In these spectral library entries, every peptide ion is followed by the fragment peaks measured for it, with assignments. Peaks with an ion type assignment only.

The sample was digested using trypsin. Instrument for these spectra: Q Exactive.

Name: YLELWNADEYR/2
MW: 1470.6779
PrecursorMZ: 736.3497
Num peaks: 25
102.056 4 immonium E
136.076 100 immonium Y
158.093 6 y1-NH3
175.119 16 y1
186.088 4 internal-NA
215.139 10 internal-LE-CO
243.134 8 internal-LE
249.161 72 a2
277.155 40 b2
300.171 4 internal-LW
301.128 2 internal-WN
321.157 3 y2-NH3
338.183 22 y2
356.221 2 internal-LEL
406.198 14 b3
467.226 19 y3
582.253 6 y4
653.287 11 y5
750.307 4 y6-NH3
767.335 19 y6
936.395 2 y7-NH3
953.413 43 y7
1066.500 17 y8
1195.538 29 y9
1308.623 2 y10
Certainty: confident

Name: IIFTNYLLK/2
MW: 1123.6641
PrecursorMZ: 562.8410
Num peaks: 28
120.081 93 immonium F
129.102 23 y1-H2O
130.086 13 y1-NH3
136.076 78 immonium Y
147.113 26 y1
199.181 100 a2
216.098 16 internal-TN
221.128 6 internal-FT-CO
227.175 32 b2
233.164 10 internal-IF-CO
242.185 4 y2-H2O
249.123 3 internal-FT
260.196 6 y2
261.160 6 internal-IF
277.155 7 internal-YL
278.113 6 internal-NY
345.154 7 internal-FTN-H2O
363.165 17 internal-FTN
373.281 11 y3
379.161 14 internal-TNY
391.195 13 internal-NYL
492.248 5 internal-TNYL
526.229 18 internal-FTNY
536.346 6 y4
650.385 5 y5
751.428 20 y6
880.496 5 y7-H2O
898.507 28 y7
Certainty: confident

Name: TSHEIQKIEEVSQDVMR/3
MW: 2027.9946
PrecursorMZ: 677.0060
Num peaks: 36
101.071 15 immonium Q
102.056 8 immonium E
104.053 7 immonium M
110.072 83 immonium H
161.093 13 a2
175.120 38 y1
201.124 80 internal-EV-CO
215.140 18 internal-EI-CO
225.098 11 internal-SH
229.119 21 internal-EV
239.115 9 internal-HE-CO
242.150 8 internal-IQ
243.134 11 internal-EI
259.093 7 internal-EE
267.110 22 internal-HE
289.134 7 y2-NH3
306.161 10 y2
308.136 17 b3-H2O
326.146 23 b3
331.125 12 internal-SQD
405.229 37 y3
427.193 8 a4
455.190 47 b4
508.253 15 internal-HEIQ
520.261 16 y4
568.274 31 b5
648.310 18 y5
696.335 31 b6
735.347 100 y6
834.420 52 y7
937.516 8 b8
963.458 41 y8
1074.485 10 y9-H2O
1092.500 86 y9
1205.587 26 y10
1333.668 10 y11
Certainty: confident